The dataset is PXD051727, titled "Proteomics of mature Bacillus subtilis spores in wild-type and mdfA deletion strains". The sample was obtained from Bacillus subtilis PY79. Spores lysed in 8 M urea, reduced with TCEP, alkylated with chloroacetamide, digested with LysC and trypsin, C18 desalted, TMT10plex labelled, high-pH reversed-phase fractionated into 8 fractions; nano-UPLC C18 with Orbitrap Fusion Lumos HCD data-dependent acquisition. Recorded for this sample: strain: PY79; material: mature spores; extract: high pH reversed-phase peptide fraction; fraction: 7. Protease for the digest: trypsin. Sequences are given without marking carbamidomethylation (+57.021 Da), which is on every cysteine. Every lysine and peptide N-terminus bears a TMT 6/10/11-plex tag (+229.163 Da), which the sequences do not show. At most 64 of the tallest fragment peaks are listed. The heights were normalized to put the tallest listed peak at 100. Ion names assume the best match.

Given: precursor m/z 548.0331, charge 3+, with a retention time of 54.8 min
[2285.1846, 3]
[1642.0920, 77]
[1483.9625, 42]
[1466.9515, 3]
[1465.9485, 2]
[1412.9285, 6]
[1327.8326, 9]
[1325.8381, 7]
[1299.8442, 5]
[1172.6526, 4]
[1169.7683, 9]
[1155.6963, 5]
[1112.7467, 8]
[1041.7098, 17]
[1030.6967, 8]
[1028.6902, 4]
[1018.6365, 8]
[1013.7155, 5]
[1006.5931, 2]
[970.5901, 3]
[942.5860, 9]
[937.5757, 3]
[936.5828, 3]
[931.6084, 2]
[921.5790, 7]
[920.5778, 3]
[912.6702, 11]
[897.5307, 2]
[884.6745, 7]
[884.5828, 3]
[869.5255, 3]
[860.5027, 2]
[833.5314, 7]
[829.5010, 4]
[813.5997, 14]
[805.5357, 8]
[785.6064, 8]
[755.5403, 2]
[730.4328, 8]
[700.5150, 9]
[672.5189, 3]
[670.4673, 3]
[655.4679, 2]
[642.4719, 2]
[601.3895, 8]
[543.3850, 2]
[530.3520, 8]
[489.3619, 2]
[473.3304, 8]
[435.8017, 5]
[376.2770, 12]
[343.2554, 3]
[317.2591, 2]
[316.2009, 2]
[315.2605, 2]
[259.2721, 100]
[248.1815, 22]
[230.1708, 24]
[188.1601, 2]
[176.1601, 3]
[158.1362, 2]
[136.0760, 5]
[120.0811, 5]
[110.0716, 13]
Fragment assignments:
intact tag	230.1708
a1	315.2605
b1	343.2554
y1	376.2770
y2	473.3304
y3	530.3520
y4	601.3895
a2	672.5189
b2	700.5150
y5	730.4328
a3	785.6064
b3	813.5997
y6	829.5010
a4	884.6745
b4	912.6702
y7	942.5860
a5	1013.7155
b5	1041.7098
b6	1112.7467
b7	1169.7683
y8	1299.8442
precursor	1642.0920
Likeliest peptide: LKLVEAGPK (0.99)
Mods: only the fixed ones
Calculated mass: 1641.0798 Da
Precursor error: -1.4 ppm
Intensity explained: 44%
Protein match: NADH dehydrogenase-like protein YjlD (yjlD, P80861)
Protein positions: 193-201
Taxon: Bacillus subtilis